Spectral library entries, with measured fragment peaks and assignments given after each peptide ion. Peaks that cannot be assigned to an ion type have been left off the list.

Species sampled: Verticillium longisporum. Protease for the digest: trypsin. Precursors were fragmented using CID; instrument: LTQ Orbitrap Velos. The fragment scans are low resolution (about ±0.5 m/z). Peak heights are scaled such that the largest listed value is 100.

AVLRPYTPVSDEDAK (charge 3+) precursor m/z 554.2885
218.10 | 4.1 y2
401.29 | 23.9 b7²⁺
430.84 | 100.0 y8²⁺
449.78 | 5.5 b8²⁺
462.19 | 4.2 y4
481.18 | 6.4 y9²⁺
499.24 | 18.6 b9²⁺
664.27 | 30.0 y6
665.38 | 6.4 y6 M+1
713.54 | 8.2 b13-H2O²⁺
745.93 | 45.7 y13²⁺
763.34 | 6.0 y7
801.50 | 48.5 b7
802.55 | 16.9 b7 M+1
860.39 | 24.6 y8
861.42 | 5.4 y8 M+1
Estimated probability: 0.99

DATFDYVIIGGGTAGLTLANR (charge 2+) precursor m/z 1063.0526
360.40 | 8.5 y3
473.34 | 13.3 y4
574.61 | 35.5 y5
687.56 | 19.8 y6
744.73 | 30.0 y7
812.26 | 14.7 b7
815.65 | 27.4 y8
916.64 | 20.9 y9
925.57 | 29.3 b8
973.68 | 19.9 y10
1012.67 | 13.0 y11-H2O
1030.76 | 14.1 y11
1038.34 | 56.9 b9
1039.43 | 13.8 b9 M+1
1087.60 | 100.0 y12
1088.68 | 29.5 y12 M+1
1095.39 | 12.5 b10
1134.62 | 8.7 b11-H2O
1152.49 | 15.1 b11
1182.81 | 7.4 y13-H2O
1200.59 | 26.6 y13
1201.75 | 8.3 y13 M+1
1209.48 | 10.6 b12
1295.81 | 11.5 y14-H2O
1310.78 | 5.4 b13
1313.65 | 10.6 y14
1363.62 | 34.3 b14-H2O
1364.67 | 10.4 b14-H2O M+1
1381.70 | 10.1 b14
1551.65 | 21.9 b16
1747.98 | 8.2 b18-H2O
Estimated probability: 0.99